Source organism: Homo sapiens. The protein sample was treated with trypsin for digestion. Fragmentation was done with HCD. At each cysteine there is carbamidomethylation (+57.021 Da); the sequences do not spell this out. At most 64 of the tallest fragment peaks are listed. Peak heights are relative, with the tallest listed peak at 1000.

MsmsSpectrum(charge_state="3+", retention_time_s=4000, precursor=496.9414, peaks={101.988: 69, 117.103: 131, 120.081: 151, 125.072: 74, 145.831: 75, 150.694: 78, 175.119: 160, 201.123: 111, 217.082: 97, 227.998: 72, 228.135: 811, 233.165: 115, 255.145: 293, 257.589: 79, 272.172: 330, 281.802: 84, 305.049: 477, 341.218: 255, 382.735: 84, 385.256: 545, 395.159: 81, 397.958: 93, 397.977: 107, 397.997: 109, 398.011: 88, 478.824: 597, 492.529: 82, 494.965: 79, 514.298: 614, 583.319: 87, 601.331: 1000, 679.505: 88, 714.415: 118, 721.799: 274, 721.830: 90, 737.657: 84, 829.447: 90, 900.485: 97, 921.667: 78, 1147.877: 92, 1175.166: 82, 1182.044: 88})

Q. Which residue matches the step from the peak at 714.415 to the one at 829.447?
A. gap=115.032; residue=aspartate (D); residue mass=115.027

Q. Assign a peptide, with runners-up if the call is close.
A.
1) VQIFTADLSEIPR - 0.99

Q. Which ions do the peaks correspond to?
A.
y1 +R: 175.119
y2 +P: 272.172
y3 +I: 385.256
y4 +E: 514.298
y5 +S: 601.331
y6 +L: 714.415
y7 +D: 829.447
y8 +A: 900.485
b2 +VQ: 228.135
b3 +I: 341.218
y2-17: 255.145
y5-18: 583.319
int. LS: 201.123
int. SE: 217.082
F immonium: 120.081

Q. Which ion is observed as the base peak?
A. The ion at m/z 601.331 is y5, corresponding to the last 5 residues (SEIPR), charge 1+.

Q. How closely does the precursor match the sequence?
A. Calculated m/z 496.9401 implies an error of +2.7 ppm.